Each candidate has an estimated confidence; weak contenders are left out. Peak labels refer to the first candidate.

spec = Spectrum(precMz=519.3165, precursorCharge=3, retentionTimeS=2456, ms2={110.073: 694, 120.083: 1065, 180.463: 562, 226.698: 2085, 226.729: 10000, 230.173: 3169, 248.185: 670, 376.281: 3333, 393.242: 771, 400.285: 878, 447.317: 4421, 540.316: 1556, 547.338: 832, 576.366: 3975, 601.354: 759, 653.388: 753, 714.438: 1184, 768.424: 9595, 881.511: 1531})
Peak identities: 376.281 [y1] | 447.317 [y2] | 576.366 [y3] | 393.242 [b1] | 540.316 [b2] | 653.388 [b3] | 768.424 [b4] | 881.511 [b5] | 120.083 [imm(F)] | 230.173 [intact tag]
Candidates, best first:
  (+229.16)-YFIDIVEAK(+229.16): confident
Theoretical neutral mass: 1554.9063 Da
Share of listed intensity explained: 63%
Backbone bonds with an ion: 8 of 8
Measured neutral mass: 1554.928 Da
Residues whose order the peaks leave open: none

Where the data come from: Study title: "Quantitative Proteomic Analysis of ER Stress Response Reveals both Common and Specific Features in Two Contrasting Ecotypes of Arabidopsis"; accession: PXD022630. The sample under study is from Arabidopsis thaliana. Experimental condition: material: whole seedlings. Digestion protease: trypsin. Instrument: Q Exactive (fragmentation by HCD).